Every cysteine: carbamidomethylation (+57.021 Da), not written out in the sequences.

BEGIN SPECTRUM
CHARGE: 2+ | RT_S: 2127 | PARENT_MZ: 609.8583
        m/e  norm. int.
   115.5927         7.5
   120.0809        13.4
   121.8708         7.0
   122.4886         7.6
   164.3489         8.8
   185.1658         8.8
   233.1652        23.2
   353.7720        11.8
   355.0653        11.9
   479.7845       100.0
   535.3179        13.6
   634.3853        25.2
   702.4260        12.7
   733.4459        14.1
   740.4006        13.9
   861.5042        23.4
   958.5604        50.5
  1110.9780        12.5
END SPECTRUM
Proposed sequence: LFPGAVVVTSTK (confidence 90%)
Molecular formula: C57H95N13O16
Monoisotopic mass: 1217.7020 Da
Share of listed intensity explained: 72%
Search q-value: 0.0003
Protein's organism: Ferrimicrobium acidiphilum
Neutral mass: 1217.702 Da
Order taken from the database: L1-F2, G4-A5, V8-K12
Peaks accounted for:
y10(2+)	479.78
y10	958.56
y6	634.39
y9	861.50
a2	233.17
y7	733.45
y5	535.32
Imm-F	120.08

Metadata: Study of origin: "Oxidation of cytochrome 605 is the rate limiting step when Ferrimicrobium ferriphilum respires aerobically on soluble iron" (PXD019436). The material is from Ferrimicrobium acidiphilum DSM 19497. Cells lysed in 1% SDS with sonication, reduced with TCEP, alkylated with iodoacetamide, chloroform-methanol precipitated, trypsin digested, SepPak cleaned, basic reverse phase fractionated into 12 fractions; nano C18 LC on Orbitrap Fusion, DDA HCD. The sample: strain: DSM 19497; material: cells. For digestion, trypsin was used. The instrument in this experiment was Orbitrap Fusion; ions were fragmented by HCD.